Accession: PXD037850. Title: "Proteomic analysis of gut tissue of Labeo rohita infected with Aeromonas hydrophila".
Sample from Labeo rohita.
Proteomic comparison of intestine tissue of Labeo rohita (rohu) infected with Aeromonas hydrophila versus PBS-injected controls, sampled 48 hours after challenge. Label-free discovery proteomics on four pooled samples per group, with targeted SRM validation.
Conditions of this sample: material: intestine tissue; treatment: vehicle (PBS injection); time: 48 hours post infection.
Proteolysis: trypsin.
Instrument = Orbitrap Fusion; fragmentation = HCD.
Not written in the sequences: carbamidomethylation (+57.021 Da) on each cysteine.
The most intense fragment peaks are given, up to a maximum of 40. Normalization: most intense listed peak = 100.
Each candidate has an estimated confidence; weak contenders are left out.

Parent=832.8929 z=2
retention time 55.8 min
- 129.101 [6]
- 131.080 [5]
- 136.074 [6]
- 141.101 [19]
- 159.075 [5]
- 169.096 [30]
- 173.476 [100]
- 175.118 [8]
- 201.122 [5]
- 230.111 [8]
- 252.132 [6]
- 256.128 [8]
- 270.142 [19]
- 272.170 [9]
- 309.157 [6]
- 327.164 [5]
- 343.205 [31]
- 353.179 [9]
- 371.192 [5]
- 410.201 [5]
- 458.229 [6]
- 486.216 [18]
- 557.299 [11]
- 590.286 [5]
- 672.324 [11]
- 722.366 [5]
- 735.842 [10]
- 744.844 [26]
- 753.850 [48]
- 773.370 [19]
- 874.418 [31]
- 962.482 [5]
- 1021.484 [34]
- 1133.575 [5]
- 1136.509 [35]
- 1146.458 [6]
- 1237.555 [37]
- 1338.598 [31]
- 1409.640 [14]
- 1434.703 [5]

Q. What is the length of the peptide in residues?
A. 16 amino acid residues.

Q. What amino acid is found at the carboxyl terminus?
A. Arginine, written R.

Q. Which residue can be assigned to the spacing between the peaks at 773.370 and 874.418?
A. The residue matching the gap of 101.048 is threonine (T), residue mass 101.048.

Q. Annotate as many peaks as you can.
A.
y1 175.118
y2 272.170
y3 343.205
y4 458.229
y5 557.299
y6 672.324
y7 773.370
y8 874.418
y9 1021.484
y10 1136.509
y11 1237.555
y12 1338.598
y13 1409.640
y14++ 753.850
b2 159.075
b3 256.128
b4 327.164
y14-H2O++ 744.844
b5-H2O 410.201
a2 131.080
internal-AP-CO 141.101
internal-AP 169.096
internal-PAT-H2O 252.132
internal-PAT 270.142
internal-PATT 371.192
internal-PATTD 486.216

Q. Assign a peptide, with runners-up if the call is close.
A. SAPATTDFTTDVDAPR
Chance of being right: 99%

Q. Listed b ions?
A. b2, b3 and b4.

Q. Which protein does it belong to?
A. Tenascin (H4Q32_003375, A0ABQ8MQB5), residues 1980 to 1995 (not unique: other genes encoding it, 1).